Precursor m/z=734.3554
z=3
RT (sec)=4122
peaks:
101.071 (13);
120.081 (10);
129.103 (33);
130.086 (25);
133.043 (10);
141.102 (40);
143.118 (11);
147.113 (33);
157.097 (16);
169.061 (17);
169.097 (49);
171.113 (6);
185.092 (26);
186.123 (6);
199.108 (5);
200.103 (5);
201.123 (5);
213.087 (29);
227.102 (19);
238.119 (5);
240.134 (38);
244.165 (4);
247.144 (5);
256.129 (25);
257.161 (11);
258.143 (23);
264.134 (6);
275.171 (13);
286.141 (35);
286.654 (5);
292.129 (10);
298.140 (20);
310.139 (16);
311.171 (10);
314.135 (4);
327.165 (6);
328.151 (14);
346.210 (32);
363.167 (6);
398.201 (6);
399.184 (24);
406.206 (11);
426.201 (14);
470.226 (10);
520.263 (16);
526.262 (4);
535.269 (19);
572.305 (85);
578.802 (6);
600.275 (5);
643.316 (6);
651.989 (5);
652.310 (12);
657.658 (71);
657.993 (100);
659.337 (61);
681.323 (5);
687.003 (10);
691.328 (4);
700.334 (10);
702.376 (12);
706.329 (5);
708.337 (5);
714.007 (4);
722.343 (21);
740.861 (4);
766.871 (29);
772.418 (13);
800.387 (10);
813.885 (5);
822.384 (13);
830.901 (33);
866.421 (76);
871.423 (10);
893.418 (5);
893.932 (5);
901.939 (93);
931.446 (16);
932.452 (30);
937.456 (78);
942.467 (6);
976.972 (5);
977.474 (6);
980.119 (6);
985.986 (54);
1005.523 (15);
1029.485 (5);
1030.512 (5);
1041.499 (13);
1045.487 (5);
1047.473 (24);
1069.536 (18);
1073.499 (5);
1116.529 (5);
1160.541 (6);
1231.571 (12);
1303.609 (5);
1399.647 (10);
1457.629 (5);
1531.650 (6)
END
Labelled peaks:
147.113: y1
275.171: y2
346.210: y3
572.305: y5
286.654: y5 2+
659.337: y6
772.418: y7
932.452: y8
1047.473: y9
766.871: y13 2+
830.901: y14 2+
866.421: y15 2+
901.939: y16 2+
937.456: y17 2+
985.986: y18 2+
657.658: y18 3+
1029.485: y19 2+
328.151: b3
399.184: b4
470.226: b5
1041.499: b10
129.103: y1-H2O
130.086: y1-NH3
257.161: y2-H2O
258.143: y2-NH3
822.384: y14-NH3 2+
893.418: y16-NH3 2+
976.972: y18-H2O 2+
977.474: y18-NH3 2+
213.087: b2-H2O
310.139: b3-H2O
706.329: b13-H2O 2+
141.102: int. PA-CO
157.097: int. SP-CO
169.097: int. PA
185.092: int. SP
199.108: int. PE-CO
200.103: int. AQ
201.123: int. LS
227.102: int. PE
238.119: int. SPA-H2O
240.134: int. PAA
256.129: int. SPA
298.140: int. PEA
311.171: int. PAAA
314.135: int. SPE
327.165: int. SPAA
426.201: int. PEAQ
526.262: int. PAAAQS
101.071: imm. Q
133.043: imm. C(cam)
657.993: y18 3+ isotope
Possible peptides:
1) (ac)-TSPAAAQSREIDC(cam)LSPEAQK (confidence 0.99)
Mass error: +0.6 ppm
Backbone bonds with an ion: 16 of 19
Taxon: Homo sapiens
Neutral mass: 2200.044 Da

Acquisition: The sample material stems from Homo sapiens. The peptides result from digestion with trypsin. Fragmentation mode: HCD.